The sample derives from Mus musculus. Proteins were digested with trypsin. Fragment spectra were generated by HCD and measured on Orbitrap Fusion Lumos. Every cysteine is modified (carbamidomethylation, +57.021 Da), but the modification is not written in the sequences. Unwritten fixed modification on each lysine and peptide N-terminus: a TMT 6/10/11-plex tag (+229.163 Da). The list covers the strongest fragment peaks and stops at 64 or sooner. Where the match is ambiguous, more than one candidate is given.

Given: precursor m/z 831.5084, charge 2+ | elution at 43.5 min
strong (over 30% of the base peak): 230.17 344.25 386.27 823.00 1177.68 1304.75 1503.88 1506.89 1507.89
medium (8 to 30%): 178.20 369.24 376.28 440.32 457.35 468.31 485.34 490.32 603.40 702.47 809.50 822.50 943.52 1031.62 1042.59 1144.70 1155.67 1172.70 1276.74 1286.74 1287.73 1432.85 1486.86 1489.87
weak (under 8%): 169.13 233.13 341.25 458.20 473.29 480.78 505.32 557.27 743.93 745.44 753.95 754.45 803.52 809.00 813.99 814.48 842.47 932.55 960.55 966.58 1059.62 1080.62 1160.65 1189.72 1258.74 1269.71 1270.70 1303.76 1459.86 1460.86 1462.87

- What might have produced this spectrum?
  {"RVPGGYTVINK": "99%"}

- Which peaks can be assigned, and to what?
  823.00 p-NH3++, 230.17 whole tag, 1177.68 y9, 386.27 b1, 376.28 y1, 490.32 y2, 1144.70 a9, 603.40 y3, 1276.74 y10, 468.31 b2-NH3, 457.35 a2, 485.34 b2, 1286.74 b10, 1031.62 a8, 943.52 b7-NH3, 1042.59 b8-NH3, 822.50 p-H2O++, 1172.70 b9, 702.47 y4, 1155.67 b9-NH3, 1059.62 b8, 803.52 y5, 1258.74 y10-H2O, 842.47 b6-NH3, 1269.71 b10-NH3, 1080.62 y8, 960.55 b7, 932.55 a7, 480.78 b7++, 473.29 y2-NH3, 1160.65 y9-NH3, 966.58 y6

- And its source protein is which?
  Homogentisate 1,2-dioxygenase (Hgd, O09173), residues 238 to 248.

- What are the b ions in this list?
  b1, b2, b7, b8, b9 and b10.